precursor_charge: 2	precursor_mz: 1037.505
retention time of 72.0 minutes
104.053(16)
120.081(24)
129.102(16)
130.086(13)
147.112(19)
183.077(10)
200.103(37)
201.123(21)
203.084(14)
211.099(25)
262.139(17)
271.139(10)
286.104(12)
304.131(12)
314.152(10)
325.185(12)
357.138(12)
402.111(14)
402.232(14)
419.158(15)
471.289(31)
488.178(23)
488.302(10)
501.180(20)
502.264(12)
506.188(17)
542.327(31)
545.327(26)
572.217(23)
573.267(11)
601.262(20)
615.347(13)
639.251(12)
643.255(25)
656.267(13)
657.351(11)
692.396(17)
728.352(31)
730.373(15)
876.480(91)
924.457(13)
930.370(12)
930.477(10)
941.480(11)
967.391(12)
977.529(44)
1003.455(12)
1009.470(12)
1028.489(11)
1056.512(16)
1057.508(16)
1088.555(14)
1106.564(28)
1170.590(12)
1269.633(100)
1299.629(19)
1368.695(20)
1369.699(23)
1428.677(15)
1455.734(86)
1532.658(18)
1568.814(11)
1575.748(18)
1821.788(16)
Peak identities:
147.112,y1
262.139,y2
488.302,y4
545.327,y5
692.396,y6
876.480,y8
977.529,y9
1106.564,y10
1269.633,y11
1368.695,y12
1455.734,y13
1568.814,y14
203.084,b2
304.131,b3
419.158,b4
506.188,b5
129.102,y1-H2O
130.086,y1-NH3
1088.555,y10-H2O
488.178,b5-H2O
601.262,b6-H2O
1028.489,precursor-H2O++
201.123,int(SI)
502.264,int(PSFGL)
615.347,int(PSFGLI)
104.053,imm. M
120.081,imm. F
1369.699,y12 isotope
Proposed sequence: MATDSISVYETPSFGLIDK (very high)
Chemical formula: C92H144N20O32S; Order not fixed by the main ion series: M1-A2, P12-S13

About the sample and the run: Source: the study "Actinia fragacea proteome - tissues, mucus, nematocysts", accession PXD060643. Taxonomy: Actinia fragacea. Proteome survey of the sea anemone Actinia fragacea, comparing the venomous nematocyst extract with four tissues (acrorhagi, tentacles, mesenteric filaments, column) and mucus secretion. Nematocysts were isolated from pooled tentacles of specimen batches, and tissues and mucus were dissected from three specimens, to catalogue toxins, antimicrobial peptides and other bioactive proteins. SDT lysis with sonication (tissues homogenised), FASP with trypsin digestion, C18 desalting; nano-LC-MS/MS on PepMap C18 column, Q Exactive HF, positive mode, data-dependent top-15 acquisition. Recorded for this sample: material: nematocysts; extract: SDT buffer protein extract, trypsin digest. Protease used: trypsin. The measurements were made on Q Exactive HF.